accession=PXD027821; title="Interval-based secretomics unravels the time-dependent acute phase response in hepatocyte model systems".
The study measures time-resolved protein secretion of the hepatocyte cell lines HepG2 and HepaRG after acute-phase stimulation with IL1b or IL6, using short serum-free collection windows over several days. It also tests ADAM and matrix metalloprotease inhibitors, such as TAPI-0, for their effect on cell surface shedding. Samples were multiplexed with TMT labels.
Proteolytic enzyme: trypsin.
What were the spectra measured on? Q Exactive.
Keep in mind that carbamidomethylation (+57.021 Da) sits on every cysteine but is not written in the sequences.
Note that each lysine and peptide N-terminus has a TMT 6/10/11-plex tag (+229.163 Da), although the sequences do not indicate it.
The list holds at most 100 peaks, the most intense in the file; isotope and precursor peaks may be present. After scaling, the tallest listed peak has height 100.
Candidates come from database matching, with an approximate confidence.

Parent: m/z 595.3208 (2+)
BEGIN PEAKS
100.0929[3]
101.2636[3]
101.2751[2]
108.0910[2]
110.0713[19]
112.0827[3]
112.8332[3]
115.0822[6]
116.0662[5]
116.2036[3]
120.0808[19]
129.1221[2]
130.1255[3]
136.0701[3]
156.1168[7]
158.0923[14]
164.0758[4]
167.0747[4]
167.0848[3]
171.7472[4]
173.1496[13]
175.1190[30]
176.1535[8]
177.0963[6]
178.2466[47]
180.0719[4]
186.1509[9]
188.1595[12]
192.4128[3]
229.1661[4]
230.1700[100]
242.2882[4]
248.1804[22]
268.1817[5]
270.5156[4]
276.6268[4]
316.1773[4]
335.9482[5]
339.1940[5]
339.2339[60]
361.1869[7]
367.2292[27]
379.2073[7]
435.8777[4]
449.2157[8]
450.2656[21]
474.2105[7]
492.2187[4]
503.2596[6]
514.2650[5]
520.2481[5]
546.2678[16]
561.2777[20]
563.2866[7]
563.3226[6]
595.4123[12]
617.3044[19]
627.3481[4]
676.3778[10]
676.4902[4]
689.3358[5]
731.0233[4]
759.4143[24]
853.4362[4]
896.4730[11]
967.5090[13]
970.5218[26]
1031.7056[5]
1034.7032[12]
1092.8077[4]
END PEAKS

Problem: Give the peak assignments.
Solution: y1 (175.1190); y3 (379.2073); y6 (676.3778); b1 (367.2292); b2 (514.2650); b3 (627.3481); y1-NH3 (158.0923); y4-NH3 (449.2157); y5-NH3 (546.2678); y7-CH4SO (759.4143); b2-CH4SO (450.2656); a1 (339.2339); prec-CH4SO++ (563.3226); H immonium (110.0713); F immonium (120.0808); intact tag (230.1700)

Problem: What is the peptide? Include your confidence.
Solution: {"HM(ox)LPSGFR": "98%"}

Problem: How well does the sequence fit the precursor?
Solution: That is an error of -0.5 ppm, since the calculated m/z is 595.3211.